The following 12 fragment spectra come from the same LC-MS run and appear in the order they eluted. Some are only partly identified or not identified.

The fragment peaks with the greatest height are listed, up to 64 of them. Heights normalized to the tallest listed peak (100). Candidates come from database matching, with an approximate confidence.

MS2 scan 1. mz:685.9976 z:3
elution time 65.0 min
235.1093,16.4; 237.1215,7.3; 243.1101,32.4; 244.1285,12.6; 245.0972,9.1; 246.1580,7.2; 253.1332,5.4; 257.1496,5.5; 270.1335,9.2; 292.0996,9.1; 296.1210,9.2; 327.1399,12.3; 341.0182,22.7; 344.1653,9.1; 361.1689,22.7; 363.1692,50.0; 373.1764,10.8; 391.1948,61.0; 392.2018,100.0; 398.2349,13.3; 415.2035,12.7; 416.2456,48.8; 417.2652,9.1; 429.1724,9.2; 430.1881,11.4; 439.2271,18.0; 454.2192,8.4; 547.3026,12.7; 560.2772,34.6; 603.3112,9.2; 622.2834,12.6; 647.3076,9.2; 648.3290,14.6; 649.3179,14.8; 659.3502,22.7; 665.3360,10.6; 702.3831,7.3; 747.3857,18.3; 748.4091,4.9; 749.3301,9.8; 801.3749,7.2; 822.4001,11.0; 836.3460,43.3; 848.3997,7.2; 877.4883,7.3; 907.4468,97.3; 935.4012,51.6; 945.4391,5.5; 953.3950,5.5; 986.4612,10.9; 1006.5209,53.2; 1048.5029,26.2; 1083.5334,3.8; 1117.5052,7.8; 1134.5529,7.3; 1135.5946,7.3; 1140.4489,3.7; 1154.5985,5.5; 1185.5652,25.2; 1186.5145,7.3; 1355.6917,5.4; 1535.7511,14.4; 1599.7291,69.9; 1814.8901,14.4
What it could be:
1. NQTLPM(ox)AVHIVSGSEDGER (good)
Theoretical neutral mass: 2054.9691 Da; Precursor error: +0.9 ppm; Observed mass: 2054.971 Da
Peak labels: b2 (243.1101); internal VSG (244.1285); b3 (344.1653); internal PM(ox)AV (415.2035); b4-H2O (439.2271); y8 (836.3460); b16++ (848.3997); y17++ (907.4468); y9 (935.4012); y10 (1048.5029); y11 (1185.5652); y15-CH4SO (1535.7511); y15 (1599.7291)

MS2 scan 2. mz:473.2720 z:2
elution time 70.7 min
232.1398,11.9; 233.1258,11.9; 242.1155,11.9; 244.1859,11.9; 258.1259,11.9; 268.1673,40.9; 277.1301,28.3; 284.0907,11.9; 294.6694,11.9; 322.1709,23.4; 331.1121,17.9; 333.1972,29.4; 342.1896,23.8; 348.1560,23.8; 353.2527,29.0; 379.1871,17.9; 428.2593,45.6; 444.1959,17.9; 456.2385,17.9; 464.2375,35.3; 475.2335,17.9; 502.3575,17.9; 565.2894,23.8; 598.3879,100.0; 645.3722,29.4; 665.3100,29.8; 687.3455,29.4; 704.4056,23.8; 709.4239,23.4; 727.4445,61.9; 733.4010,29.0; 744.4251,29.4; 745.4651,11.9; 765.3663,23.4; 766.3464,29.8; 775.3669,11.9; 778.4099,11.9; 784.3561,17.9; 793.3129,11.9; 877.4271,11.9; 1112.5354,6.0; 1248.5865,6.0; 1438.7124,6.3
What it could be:
1. AFEPGLLAK (tentative)
Observed mass: 944.529 Da
Peak labels: internal PGL (268.1673); b3 (348.1560); y6 (598.3879); y7-H2O (709.4239); y7 (727.4445)

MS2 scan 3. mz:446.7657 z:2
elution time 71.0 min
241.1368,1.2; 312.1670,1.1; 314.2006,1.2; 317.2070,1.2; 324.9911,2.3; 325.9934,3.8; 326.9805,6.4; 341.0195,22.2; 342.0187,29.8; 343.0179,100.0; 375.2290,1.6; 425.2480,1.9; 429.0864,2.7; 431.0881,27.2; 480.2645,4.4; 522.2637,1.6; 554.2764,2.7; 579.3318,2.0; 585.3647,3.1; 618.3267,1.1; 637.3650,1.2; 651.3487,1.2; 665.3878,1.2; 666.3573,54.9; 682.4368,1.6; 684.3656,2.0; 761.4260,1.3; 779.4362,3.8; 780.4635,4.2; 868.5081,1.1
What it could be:
1. IISVSFAR (good)
Theoretical neutral mass: 891.5178 Da; Precursor error: -1.1 ppm; Observed mass: 891.517 Da
Peak labels: y4 (480.2645); y5 (579.3318); y6 (666.3573); y7-H2O (761.4260); y7 (779.4362)

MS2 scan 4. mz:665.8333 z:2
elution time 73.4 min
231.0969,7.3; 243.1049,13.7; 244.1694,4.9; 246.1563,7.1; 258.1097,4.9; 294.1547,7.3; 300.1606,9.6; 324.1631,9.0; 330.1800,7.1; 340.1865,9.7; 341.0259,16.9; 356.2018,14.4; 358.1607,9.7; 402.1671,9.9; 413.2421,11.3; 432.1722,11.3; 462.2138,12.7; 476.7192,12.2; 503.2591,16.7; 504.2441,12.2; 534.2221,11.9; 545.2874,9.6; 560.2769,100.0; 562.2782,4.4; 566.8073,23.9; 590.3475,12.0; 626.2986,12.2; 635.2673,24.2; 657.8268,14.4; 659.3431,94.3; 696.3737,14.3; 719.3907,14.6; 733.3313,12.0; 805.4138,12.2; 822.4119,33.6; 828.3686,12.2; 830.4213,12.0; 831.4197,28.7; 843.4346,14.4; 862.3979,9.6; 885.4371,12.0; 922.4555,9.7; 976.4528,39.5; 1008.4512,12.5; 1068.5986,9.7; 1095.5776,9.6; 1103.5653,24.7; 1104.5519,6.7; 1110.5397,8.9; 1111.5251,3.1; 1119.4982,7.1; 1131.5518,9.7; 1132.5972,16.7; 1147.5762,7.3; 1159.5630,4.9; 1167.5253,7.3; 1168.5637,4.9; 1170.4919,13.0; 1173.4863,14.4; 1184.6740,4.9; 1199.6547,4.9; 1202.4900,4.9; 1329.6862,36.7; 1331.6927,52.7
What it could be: none found
Observed mass: 1329.652 Da

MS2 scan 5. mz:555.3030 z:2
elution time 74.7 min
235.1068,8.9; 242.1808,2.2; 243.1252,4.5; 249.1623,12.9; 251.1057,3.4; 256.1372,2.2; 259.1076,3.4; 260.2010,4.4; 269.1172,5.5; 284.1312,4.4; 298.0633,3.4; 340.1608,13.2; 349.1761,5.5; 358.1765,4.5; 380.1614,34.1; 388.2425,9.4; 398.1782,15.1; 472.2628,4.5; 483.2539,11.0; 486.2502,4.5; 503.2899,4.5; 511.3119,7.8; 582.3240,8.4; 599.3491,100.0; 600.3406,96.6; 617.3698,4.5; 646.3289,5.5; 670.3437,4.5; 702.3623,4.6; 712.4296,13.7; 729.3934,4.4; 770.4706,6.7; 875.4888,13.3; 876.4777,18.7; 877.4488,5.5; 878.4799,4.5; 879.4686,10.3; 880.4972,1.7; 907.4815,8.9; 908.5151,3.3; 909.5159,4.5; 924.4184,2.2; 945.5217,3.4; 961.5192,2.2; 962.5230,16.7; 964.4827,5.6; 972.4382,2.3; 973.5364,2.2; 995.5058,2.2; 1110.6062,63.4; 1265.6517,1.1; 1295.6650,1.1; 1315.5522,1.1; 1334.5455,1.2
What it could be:
1. FSLRSMRGR (tentative)
Observed mass: 1108.591 Da
Peak labels: b2 (235.1068); y3 (388.2425); y7 (875.4888); b7 (878.4799); y8-NH3 (945.5217); y8 (962.5230)

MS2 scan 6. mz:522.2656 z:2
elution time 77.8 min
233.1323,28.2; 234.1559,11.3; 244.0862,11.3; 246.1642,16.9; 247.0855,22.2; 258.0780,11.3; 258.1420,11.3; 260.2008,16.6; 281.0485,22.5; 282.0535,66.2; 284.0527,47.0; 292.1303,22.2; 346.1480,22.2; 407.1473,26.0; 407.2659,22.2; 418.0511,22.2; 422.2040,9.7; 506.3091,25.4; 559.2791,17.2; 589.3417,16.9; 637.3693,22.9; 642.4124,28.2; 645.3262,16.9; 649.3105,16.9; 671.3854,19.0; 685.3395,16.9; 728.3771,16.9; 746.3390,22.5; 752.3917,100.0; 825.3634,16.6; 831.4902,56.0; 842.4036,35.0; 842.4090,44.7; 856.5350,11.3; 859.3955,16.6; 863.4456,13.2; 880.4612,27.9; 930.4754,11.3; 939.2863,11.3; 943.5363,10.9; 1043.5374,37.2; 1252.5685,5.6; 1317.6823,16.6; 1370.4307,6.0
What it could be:
1. YQDMVFLK (firm)
Theoretical neutral mass: 1042.5158 Da; Precursor error: +0.9 ppm; Observed mass: 1042.517 Da
Peak labels: y2 (260.2008); b2 (292.1303); y3 (407.2659); y5 (637.3693); y6 (752.3917); y7-NH3 (863.4456); y7 (880.4612)

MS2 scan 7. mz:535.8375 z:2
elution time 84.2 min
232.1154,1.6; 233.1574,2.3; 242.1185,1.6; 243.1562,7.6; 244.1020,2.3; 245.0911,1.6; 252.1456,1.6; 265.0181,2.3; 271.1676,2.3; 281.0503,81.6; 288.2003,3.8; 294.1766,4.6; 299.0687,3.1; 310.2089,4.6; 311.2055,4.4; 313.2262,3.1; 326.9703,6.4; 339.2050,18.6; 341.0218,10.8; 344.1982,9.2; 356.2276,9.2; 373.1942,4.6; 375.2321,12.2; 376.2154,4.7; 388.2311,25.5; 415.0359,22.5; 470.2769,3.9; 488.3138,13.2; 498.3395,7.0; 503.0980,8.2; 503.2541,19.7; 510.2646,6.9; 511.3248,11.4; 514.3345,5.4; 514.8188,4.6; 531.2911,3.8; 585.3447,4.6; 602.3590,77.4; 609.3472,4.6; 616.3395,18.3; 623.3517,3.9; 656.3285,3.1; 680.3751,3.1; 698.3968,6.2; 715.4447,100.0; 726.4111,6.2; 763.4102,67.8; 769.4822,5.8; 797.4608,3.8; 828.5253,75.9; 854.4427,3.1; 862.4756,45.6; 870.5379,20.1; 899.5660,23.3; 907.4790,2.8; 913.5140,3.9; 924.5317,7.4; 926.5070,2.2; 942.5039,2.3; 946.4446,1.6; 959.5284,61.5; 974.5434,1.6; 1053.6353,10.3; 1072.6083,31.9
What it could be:
1. KGVAINLVTR (good)
Theoretical neutral mass: 1069.6608 Da; Precursor error: -0.3 ppm; Observed mass: 1069.660 Da
Peak labels: b4-NH3 (339.2050); b4 (356.2276); y3 (375.2321); y4 (488.3138); y5 (602.3590); y6 (715.4447)
Probably mixed in: IPVFLDGGVR/2 at m/z 536.81, with b3 (310.2089); y4 (388.2311); y5 (503.2541); y6 (616.3395); y7 (763.4102); y8 (862.4756); y9 (959.5284)

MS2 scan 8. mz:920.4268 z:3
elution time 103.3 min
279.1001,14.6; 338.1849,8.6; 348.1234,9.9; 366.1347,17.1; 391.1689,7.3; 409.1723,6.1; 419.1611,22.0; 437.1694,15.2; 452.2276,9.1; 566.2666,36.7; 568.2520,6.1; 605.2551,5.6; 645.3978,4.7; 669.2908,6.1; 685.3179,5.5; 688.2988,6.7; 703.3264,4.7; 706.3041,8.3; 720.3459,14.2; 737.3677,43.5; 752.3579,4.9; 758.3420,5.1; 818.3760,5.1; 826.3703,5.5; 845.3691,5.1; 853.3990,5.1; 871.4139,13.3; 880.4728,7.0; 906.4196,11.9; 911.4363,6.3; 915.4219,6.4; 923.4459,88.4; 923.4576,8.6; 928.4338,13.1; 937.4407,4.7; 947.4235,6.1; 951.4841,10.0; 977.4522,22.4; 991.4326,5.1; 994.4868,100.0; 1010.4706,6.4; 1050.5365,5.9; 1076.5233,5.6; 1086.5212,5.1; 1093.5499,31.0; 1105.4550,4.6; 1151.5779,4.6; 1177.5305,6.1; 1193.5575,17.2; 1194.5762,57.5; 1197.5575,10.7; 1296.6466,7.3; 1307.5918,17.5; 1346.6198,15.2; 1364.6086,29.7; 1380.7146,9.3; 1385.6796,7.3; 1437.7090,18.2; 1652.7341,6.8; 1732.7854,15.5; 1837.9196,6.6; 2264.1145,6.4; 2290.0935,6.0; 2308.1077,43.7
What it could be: no confident match
Observed mass: 2758.259 Da

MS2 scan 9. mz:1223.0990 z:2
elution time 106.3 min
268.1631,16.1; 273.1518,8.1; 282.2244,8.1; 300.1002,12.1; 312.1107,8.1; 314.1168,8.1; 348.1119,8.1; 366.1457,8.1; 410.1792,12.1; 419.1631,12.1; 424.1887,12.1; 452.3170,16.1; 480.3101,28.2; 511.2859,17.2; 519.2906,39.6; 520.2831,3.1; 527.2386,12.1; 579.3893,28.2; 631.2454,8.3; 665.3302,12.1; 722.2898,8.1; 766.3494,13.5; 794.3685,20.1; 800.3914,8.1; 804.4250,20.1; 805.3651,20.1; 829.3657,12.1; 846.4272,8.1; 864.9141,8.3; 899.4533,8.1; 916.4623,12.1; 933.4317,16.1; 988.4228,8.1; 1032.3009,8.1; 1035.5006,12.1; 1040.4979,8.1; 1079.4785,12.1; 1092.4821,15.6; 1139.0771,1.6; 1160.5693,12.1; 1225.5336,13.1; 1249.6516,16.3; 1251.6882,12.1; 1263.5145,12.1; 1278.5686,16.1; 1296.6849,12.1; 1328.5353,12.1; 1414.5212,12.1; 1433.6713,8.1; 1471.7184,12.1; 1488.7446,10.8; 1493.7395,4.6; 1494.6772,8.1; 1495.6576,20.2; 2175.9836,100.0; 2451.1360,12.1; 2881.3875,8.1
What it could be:
1. GLVPLVGSNNESWC(cam)QGLDGLSSR (good)
Theoretical neutral mass: 2444.1754 Da; Precursor error: +3.3 ppm; Observed mass: 2444.183 Da
Peak labels: b5 (480.3101); y5 (519.2906); b6 (579.3893); y8 (804.4250); y11 (1278.5686); y13 (1494.6772); y20 (2175.9836)

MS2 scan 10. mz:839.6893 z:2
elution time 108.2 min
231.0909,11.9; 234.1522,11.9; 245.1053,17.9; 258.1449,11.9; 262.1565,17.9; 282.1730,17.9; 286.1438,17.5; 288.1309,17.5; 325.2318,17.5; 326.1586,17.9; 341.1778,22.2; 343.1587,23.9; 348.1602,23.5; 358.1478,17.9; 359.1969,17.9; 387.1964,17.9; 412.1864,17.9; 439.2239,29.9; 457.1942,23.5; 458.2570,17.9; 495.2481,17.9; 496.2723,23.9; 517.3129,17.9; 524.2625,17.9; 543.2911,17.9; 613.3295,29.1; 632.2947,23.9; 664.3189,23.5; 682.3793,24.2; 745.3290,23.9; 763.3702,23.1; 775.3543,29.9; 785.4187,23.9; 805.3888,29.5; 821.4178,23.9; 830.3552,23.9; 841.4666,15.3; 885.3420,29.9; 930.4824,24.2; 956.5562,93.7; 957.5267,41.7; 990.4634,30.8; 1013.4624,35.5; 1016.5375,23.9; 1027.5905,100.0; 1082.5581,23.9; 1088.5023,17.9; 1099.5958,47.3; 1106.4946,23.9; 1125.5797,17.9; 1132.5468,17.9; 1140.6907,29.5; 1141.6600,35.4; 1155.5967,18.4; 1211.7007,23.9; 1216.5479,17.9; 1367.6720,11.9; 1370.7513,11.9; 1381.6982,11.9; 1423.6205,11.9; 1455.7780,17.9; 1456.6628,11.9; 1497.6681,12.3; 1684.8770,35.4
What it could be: unknown
Observed mass: 1677.364 Da

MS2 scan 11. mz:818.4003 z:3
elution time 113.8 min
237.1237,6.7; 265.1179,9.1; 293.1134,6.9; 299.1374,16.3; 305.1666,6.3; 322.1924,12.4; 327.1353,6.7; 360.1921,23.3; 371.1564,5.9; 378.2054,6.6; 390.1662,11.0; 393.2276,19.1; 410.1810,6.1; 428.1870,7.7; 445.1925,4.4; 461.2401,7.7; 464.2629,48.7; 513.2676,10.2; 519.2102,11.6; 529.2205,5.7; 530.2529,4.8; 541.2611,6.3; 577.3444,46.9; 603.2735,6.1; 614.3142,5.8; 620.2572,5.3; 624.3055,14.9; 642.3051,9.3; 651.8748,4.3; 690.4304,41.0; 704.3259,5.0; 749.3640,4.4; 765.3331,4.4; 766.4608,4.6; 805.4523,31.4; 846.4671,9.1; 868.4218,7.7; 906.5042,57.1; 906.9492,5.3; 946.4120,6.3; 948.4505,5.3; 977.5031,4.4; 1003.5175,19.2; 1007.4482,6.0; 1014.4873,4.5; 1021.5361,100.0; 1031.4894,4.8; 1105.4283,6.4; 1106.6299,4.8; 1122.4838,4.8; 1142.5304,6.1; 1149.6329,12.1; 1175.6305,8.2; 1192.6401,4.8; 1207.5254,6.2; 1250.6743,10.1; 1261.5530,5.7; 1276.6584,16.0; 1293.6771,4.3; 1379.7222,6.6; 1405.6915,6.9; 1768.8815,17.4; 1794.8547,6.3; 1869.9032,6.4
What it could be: no confident match
Observed mass: 2452.179 Da

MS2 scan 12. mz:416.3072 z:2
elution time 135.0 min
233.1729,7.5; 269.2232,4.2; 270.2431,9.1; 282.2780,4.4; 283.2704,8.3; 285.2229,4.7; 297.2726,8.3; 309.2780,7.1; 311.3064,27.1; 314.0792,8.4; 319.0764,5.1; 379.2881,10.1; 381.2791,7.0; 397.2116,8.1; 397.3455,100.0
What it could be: unidentified
Observed mass: 830.600 Da

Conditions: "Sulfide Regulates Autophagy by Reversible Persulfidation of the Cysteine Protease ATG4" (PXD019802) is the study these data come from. The material is from Arabidopsis thaliana. The study asks whether hydrogen sulfide controls autophagy in Arabidopsis through persulfidation of the cysteine protease ATG4. For proteomics, leaves of soil-grown wild-type plants sprayed with water or abscisic acid (ABA) for 0, 3 and 6 h were enriched for persulfidated proteins. Three biological replicates were analysed by DDA and SWATH-MS. Conditions of this sample: genotype: wild type; material: leaf; treatment: abscisic acid; time: 3 h; medium: soil; extract: persulfidated proteins (tag-switch, streptavidin enrichment). Proteins were digested with trypsin. MS/MS acquired on TripleTOF 5600.